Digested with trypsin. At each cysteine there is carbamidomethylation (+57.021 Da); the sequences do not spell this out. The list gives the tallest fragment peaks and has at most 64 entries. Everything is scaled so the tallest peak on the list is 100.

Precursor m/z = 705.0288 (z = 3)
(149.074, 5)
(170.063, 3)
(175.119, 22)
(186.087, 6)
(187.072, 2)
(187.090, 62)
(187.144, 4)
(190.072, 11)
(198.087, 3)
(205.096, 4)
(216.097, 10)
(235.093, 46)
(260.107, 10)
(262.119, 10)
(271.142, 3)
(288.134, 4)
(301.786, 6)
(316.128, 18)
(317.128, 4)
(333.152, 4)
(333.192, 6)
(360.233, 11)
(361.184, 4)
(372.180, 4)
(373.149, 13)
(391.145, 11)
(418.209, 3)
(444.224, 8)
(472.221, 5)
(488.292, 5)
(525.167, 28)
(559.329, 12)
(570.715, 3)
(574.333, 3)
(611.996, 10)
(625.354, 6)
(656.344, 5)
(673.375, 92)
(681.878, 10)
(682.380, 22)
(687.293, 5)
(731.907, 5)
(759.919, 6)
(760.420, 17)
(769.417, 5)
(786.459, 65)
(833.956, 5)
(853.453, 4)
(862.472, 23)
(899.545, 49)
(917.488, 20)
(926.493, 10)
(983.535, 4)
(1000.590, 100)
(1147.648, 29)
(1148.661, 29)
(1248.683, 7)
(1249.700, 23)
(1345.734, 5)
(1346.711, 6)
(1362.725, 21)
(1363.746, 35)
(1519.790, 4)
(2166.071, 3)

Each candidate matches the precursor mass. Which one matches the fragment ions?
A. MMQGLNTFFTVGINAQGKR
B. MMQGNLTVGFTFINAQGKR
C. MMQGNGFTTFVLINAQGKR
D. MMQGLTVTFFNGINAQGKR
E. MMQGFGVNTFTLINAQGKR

Option E, MMQGFGVNTFTLINAQGKR. Matched b and y ions: 7 for A, 7 for B, 8 for C, 7 for D and 15 for E.

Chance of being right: 99%
Explained peaks: y9+ (1000.590) | y6+ (673.375) | y7+ (786.459) | y8+ (899.545) | a2+ (235.093) | y10+ isotope (1148.661) | y10+ (1147.648) | y1+ (175.119) | y12+ (1362.725) | y17-NH3++ (917.488) | y5+ (559.329) | b3+ (391.145) | y3+ (360.233) | internal-GFG (262.119) | y12++ (681.878) | internal-NT (216.097) | internal-MQ (260.107) | y11+ (1248.683) | y14++ (759.919) | internal-QG (186.087) | y12-NH3+ (1345.734) | y6-NH3+ (656.344) | y7-NH3+ (769.417) | y4+ (488.292) | internal-QGF (333.152) | internal-GFGV (361.184) | internal-MQG (317.128) | y16-NH3++ (853.453) | internal-GF (205.096) | internal-GVN (271.142) | internal-NT-H2O (198.087) | y10++ (574.333) | internal-FGVN (418.209)